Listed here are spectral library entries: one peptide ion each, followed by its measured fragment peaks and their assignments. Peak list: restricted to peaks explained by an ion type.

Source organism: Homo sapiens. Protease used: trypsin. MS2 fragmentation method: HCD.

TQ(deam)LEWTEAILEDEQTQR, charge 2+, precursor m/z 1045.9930
-----
175.1186; 15.94 (y1)
203.1019; 21.83 (a2)
231.0967; 100.00 (b2)
243.1341; 24.28 (int Q(deam)L)
344.1800; 26.90 (b3)
661.3246; 44.43 (y5)
776.3508; 39.94 (y6)
905.3932; 54.74 (y7)
1018.4783; 77.25 (y8)
1131.5629; 64.36 (y9)
1202.6006; 45.51 (y10)
1331.6340; 29.08 (y11)
1432.6871; 62.50 (y12)
-----
Est. probability: 99%

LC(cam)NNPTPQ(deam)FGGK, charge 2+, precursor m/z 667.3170
-----
120.0815; 3.54 (F immonium)
129.1028; 67.63 (y1-H2O)
130.0864; 11.79 (y1-NH3)
133.0431; 17.14 (C(cam) immonium)
147.1136; 18.33 (y1)
199.1081; 9.63 (int PT)
204.1349; 10.28 (y2)
227.1025; 14.79 (int PQ(deam))
229.0944; 7.29 (int NN)
244.1297; 7.71 (y3-NH3)
246.1274; 14.56 (a2)
261.1567; 26.03 (y3)
274.1227; 32.23 (b2)
275.0807; 14.32 (int C(cam)N)
374.1731; 6.64 (int PQ(deam)F)
389.1249; 9.75 (int C(cam)NN)
408.2247; 43.46 (y4)
485.1803; 3.66 (b4-NH3)
537.2676; 3.92 (y5)
634.3212; 100.00 (y6)
735.3715; 12.83 (y7)
814.4105; 5.96 (y8-H2O)
832.4232; 47.24 (y8)
946.4631; 7.15 (y9)
-----
Est. probability: 99%